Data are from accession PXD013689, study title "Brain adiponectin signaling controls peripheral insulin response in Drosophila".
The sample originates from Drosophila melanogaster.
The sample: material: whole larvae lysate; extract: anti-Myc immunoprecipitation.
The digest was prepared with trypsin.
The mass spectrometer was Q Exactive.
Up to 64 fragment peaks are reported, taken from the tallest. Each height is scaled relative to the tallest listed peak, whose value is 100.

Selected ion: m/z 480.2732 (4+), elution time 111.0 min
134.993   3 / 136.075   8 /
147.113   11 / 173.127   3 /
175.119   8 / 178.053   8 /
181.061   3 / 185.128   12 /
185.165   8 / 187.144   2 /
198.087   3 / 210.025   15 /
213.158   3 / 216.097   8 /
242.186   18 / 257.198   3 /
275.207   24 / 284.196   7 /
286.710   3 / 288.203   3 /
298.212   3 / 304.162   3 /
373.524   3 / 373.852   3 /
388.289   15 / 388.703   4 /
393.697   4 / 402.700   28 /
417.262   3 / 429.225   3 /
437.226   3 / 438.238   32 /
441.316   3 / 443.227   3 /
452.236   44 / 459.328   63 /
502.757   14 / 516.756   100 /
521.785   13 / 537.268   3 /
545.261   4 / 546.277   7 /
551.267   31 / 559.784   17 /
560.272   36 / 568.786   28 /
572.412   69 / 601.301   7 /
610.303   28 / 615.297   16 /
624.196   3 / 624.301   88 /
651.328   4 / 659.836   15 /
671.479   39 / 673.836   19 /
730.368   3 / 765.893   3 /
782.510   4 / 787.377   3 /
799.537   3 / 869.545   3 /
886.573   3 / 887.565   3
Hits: {"RRESSTSVESQVIALKK": "confident"}
Matched intensity: 73% | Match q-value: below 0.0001 | Protein: Protein smoothened (smo, P91682) | Residues the ladder does not order: R1-S7
Peak assignments:
* 147.11 = y1
* 275.21 = y2
* 388.29 = y3
* 459.33 = y4
* 572.41 = y5
* 286.71 = y5²⁺
* 671.48 = y6
* 799.54 = y7
* 886.57 = y8
* 402.70 = b7²⁺
* 452.24 = b8²⁺
* 516.76 = b9²⁺
* 560.27 = b10²⁺
* 373.85 = b10³⁺
* 624.30 = b11²⁺
* 673.84 = b12²⁺
* 765.89 = b14²⁺
* 257.20 = y2-H2O
* 441.32 = y4-H2O
* 782.51 = y7-NH3
* 869.55 = y8-NH3
* 393.70 = b7-H2O²⁺
* 443.23 = b8-H2O²⁺
* 551.27 = b10-H2O²⁺
* 615.30 = b11-H2O²⁺
* 185.13 = internal IA
* 185.17 = internal VI-CO
* 198.09 = internal SQ-H2O
* 213.16 = internal VI
* 216.10 = internal SQ
* 242.19 = internal LK
* 284.20 = internal VIA
* 298.21 = internal IAL